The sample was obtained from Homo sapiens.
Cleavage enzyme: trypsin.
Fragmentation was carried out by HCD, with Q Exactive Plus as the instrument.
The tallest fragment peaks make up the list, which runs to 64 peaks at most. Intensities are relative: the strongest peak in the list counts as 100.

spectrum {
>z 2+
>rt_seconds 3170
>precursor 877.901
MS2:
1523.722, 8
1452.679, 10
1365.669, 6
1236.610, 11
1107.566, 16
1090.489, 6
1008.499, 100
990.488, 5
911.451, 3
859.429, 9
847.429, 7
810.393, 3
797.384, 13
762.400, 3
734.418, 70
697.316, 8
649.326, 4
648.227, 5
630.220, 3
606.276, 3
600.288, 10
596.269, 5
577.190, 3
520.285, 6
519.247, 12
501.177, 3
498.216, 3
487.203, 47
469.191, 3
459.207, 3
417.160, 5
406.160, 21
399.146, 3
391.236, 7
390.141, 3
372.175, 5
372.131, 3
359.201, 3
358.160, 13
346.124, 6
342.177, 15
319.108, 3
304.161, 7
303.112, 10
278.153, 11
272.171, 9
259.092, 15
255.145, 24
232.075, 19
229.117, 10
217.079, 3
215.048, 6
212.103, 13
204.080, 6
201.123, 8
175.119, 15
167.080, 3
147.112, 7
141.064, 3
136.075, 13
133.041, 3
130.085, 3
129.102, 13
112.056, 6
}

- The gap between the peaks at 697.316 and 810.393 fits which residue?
  Subtraction gives 113.077, which matches the residue mass of leucine or isoleucine (L/I) (113.084).

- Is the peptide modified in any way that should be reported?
  Yes, report carbamidomethylation on C2.

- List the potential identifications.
  AC[Carbamidomethyl]ASEEVPTLTYEER
P(correct): 99%

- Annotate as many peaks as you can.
  1008.499 → y8
232.075 → b2
1107.566 → y9
175.119 → y1
136.075 → imm. Y
358.160 → EEV internal
1236.610 → y10
303.112 → b3
1452.679 → y12
1523.722 → y13
697.316 → y5
304.161 → y2
204.080 → a2
346.124 → SEE internal
596.269 → y4
648.227 → b6
417.160 → ASEE internal
990.488 → y8-H2O
501.177 → b5-H2O
319.108 → C[Carbamidomethyl]AS internal
911.451 → y7
372.131 → b4-H2O
630.220 → b6-H2O
133.041 → imm. C(cam)
390.141 → b4
810.393 → y6

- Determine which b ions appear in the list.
  b2, b3, b4 and b6.

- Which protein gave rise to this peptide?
  Leucine-zipper-like transcriptional regulator 1 (LZTR1, Q8N653), residues 341 to 355.